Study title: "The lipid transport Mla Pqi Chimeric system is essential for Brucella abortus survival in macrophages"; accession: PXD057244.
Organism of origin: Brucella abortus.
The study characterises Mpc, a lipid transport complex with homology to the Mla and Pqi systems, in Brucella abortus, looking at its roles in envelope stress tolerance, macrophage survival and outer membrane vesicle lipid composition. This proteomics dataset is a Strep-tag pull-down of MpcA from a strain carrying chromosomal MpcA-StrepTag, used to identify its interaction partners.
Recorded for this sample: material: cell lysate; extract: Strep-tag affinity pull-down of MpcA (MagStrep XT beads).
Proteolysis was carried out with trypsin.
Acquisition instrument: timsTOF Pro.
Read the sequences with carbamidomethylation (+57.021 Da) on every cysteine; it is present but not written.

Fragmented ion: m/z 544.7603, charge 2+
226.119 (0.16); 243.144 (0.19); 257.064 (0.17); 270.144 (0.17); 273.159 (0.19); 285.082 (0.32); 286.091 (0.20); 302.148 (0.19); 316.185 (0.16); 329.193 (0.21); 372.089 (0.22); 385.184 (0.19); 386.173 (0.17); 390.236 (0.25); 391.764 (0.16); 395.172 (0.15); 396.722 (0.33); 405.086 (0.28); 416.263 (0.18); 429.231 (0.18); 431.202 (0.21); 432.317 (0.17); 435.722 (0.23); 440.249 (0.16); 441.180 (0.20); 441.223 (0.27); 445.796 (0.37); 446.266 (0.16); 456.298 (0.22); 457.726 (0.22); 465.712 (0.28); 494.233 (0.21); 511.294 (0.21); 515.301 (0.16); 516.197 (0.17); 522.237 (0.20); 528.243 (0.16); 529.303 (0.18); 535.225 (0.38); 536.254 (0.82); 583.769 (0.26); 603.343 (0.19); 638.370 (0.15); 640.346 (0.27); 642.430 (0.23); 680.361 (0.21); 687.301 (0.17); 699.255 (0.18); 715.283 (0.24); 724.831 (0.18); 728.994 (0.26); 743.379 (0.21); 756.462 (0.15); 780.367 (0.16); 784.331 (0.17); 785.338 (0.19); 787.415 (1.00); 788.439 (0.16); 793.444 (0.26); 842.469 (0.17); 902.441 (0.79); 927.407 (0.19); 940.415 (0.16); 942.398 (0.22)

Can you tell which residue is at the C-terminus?
Lysine, K.

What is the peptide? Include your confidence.
WDFEHLNK
Reliability: firm

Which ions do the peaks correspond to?
y6 (787.415) | p-NH3++ (536.254) | y7 (902.441) | y5 (640.346) | b5 (715.283) | b7 (942.398) | int. EHLN (494.233) | y4 (511.294) | y2-H2O (243.144)

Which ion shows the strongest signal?
The ion at m/z 787.415 is y6, corresponding to the last 6 residues (FEHLNK), charge 1+.